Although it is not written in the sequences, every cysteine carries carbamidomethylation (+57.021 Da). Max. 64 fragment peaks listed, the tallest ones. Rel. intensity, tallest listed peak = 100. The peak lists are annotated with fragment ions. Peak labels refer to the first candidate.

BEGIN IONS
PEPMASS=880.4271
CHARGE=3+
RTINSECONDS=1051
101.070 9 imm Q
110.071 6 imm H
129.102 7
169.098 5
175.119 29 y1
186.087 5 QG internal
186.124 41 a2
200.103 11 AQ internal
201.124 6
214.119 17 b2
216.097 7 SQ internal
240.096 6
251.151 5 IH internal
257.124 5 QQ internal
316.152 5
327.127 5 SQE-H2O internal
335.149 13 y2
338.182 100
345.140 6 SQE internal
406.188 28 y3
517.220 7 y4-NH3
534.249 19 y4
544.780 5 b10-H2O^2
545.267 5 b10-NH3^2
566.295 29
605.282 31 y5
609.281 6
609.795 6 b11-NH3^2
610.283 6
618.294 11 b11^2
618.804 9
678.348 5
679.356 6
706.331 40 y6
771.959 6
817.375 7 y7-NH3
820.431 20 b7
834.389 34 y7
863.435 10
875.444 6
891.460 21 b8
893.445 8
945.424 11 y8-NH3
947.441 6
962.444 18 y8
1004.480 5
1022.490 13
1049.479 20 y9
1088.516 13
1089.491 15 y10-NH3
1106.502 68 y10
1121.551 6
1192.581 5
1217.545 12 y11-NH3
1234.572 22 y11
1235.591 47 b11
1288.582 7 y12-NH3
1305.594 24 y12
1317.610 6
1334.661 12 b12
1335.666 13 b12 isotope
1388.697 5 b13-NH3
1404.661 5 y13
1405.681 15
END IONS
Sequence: NVENIHLASQEVAQGSQQTAQACR
Confidence: 99%
Modified residues: only the fixed ones; Molecular formula: C106H175N37O40S; Share of listed intensity explained: 70%; Source protein: Methyl-accepting chemotaxis protein (VC_1313, Q9KSE4); Taxon: Vibrio cholerae; Observed mass: 2638.259 Da; Residues the ladder does not order: N1-V2, E3-L7, S9-E11

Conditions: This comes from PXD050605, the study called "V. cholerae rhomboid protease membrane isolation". The origin of the sample is Vibrio cholerae O1 biovar El Tor str. N16961. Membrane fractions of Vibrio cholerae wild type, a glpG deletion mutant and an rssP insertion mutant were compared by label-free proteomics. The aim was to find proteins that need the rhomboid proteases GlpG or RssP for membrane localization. Sample conditions: strain: N16961; material: membrane fraction; fraction: gel band 10. Cleaved with trypsin. Recorded on Orbitrap Fusion Lumos.